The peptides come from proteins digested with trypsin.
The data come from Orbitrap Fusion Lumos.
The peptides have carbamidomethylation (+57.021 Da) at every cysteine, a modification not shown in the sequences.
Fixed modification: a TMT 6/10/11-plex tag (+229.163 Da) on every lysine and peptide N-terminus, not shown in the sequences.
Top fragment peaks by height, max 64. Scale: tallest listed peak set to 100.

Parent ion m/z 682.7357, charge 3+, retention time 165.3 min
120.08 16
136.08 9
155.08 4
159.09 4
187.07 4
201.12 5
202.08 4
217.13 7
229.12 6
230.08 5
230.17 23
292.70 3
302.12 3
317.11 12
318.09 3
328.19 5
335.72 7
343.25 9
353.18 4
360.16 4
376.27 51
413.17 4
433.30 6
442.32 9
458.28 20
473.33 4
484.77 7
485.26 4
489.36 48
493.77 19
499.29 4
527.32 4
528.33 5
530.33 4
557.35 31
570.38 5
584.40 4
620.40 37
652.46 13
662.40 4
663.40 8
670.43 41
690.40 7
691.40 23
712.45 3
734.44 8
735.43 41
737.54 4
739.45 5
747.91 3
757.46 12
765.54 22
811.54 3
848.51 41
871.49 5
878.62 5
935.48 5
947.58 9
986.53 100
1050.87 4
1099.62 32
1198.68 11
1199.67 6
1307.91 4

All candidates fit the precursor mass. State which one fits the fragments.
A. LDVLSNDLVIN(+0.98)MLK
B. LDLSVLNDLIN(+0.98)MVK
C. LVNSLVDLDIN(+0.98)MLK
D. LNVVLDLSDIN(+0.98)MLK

A; LDVLSNDLVIN(+0.98)MLK. For the b and y ions, the match counts are 14 for A, 6 for B, 8 for C and 7 for D.

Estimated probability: 0.99
Interpreted peaks: y1 at 376.27, y2 at 489.36, y3 at 620.40, y4 at 735.43, y5 at 848.51, y6 at 947.58, b1 at 343.25, b2 at 458.28, b3 at 557.35, b4 at 670.43, b5 at 757.46, b7 at 986.53, b8 at 1099.62, b9 at 1198.68, b5-H2O at 739.45, internal LS at 201.12, internal SN at 202.08, internal DL at 229.12, internal ND at 230.08, internal SND at 317.11, internal DVL at 328.19, internal IN(+0.98)M at 360.16, intact tag at 230.17